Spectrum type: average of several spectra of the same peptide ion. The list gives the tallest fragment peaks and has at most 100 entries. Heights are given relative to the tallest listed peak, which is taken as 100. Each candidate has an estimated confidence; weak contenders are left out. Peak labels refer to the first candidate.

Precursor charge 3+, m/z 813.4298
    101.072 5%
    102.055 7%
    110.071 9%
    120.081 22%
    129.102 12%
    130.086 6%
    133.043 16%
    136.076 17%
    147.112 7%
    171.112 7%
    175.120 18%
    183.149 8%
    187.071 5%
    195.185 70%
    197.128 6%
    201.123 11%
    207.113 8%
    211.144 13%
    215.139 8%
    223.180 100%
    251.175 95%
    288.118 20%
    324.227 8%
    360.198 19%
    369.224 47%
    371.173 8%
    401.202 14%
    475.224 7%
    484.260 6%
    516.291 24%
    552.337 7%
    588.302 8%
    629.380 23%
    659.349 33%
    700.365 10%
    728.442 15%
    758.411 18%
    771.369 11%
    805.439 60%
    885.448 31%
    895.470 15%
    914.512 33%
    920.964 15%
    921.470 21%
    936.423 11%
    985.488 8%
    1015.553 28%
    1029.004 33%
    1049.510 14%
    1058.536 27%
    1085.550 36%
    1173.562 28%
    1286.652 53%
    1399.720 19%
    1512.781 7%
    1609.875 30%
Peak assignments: 102.055 (imm(E)); 110.071 (imm(H)); 133.043 (imm(C(cam))); 136.076 (imm(Y)); 171.112 (int(VA)); 175.120 (y1); 183.149 (int(PL-CO)); 201.123 (int(LS)); 211.144 (int(PL)); 251.175 (b2-H2O); 288.118 (int(SEA)); 324.227 (int(PLI)); 360.198 (y3); 371.173 (int(C[Carbamidomethyl]PL)); 401.202 (int(LSEA)); 475.224 (y4); 484.260 (int(C[Carbamidomethyl]PLI)); 552.337 (int(PLILD)); 588.302 (y5); 659.349 (y6); 700.365 (y12++); 758.411 (y7); 805.439 (y14++); 885.448 (y15++); 895.470 (y8); 920.964 (y16++); 921.470 (y16++ isotope); 985.488 (y17++); 1029.004 (y18++); 1058.536 (y9); 1085.550 (y19++); 1173.562 (y10); 1286.652 (y11); 1399.720 (y12); 1512.781 (y13); 1609.875 (y14)
ID: [Acetyl]-LLLSEAC[Carbamidomethyl]PLILDYHVALDNAR [very strong]
Modified residues: acetylation on the N-terminus and carbamidomethylation on C7
Molecular formula: C109H176N28O33S
Calculated mass: 2437.2675 Da
From protein: Adenylosuccinate synthetase (purA, P0A7D4)
Position in protein: 98-118
Stretches of unproven order: L1-L2, N19-A20

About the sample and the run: Sample organism: Escherichia coli. Peptide fragmentation: HCD.